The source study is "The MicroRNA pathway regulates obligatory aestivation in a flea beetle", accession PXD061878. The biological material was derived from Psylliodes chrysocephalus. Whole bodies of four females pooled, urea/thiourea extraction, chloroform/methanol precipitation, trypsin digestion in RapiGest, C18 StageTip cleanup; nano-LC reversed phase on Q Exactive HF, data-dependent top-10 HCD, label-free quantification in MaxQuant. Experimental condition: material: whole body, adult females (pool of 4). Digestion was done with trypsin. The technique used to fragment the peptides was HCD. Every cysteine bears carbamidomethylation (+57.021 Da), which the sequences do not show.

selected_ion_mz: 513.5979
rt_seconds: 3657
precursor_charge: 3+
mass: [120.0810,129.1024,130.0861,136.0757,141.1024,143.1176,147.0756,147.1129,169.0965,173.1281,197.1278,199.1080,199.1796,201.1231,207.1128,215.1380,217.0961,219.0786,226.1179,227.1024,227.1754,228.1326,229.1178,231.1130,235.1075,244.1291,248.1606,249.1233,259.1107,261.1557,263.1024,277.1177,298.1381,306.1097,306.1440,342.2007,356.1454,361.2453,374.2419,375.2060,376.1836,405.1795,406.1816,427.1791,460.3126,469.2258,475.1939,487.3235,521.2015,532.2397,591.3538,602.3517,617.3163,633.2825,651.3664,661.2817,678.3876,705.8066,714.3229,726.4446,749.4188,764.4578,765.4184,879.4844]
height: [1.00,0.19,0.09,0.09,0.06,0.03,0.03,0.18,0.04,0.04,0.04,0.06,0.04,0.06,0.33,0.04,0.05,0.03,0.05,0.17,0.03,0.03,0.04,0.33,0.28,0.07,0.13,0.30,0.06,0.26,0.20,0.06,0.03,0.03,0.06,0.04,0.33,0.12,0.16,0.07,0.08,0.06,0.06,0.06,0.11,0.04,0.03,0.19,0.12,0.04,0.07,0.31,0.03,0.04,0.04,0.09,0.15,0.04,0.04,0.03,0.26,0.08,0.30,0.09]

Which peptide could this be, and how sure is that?
SFAPEEISSMVLTK
Estimated confidence: very high, 99%
Lower-ranked matches: -

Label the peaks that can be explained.
147.1129 [y1], 248.1606 [y2], 361.2453 [y3], 460.3126 [y4], 591.3538 [y5], 678.3876 [y6], 765.4184 [y7], 235.1075 [b2], 306.1440 [b3], 532.2397 [b5], 661.2817 [b6], 129.1024 [y1-H2O], 130.0861 [y1-NH3], 217.0961 [b2-H2O], 207.1128 [a2], 298.1381 [internal-APE], 306.1097 [internal-SSM], 356.1454 [internal-PEE], 405.1795 [internal-SSMV], 427.1791 [internal-APEE], 469.2258 [internal-PEEI], 120.0810 [immonium F]

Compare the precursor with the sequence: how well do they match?
Theory gives m/z 513.5972; the error is then +1.3 ppm.